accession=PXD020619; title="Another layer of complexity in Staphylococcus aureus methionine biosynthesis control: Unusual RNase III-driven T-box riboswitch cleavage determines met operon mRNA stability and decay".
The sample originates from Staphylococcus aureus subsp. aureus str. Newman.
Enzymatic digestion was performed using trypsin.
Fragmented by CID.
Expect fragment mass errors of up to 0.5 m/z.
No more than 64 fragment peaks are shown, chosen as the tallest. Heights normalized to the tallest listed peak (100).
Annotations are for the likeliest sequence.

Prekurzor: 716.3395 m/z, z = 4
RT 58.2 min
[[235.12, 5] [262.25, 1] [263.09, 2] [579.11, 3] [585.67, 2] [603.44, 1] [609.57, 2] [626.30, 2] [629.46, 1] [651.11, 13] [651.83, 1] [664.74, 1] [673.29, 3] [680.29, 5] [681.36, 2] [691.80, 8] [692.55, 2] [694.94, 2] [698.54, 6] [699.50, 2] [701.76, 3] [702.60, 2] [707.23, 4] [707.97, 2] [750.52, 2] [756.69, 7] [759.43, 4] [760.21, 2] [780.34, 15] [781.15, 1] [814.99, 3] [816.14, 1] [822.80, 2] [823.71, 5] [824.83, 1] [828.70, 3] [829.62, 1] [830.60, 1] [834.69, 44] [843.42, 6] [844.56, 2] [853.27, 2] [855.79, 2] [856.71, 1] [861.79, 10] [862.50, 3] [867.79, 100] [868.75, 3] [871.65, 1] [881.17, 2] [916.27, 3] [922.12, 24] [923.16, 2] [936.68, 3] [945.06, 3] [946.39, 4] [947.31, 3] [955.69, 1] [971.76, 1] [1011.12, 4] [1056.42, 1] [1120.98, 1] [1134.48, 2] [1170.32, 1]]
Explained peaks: {"y5": 579.11, "y6 +T": 680.29, "y7 +Y": 843.42, "y11++": 651.11, "y12++ +T": 701.76, "y13++ +D": 759.43, "y16++ +QDQ": 945.06, "y20+++": 780.34, "y21+++ +Y": 834.69, "y23+++ +YV": 922.12, "b2 +VY": 263.09, "b16++": 946.39, "a2": 235.12, "y22+++ or b22+++": 867.79, "y6 iso1": 681.36, "y7 iso1": 844.56}
Rank 1: VYVYAHLKQDQDTTNDKYTGMESR
Reliability: high
PTMs: none
Molecular formula: C123H188N34O43S
Calculated mass: 2861.3290 Da
Precursor mass error: -0.0 ppm
Cleavages seen: 12 of 23
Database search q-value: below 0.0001
Source protein: Oligopeptidase F (NWMN_0870, A0A0H3KBV6)
Observed mass: 2861.329 Da
Residues whose order the peaks leave open: A5-K8, Q9-Q11, T14-D16, G20-R24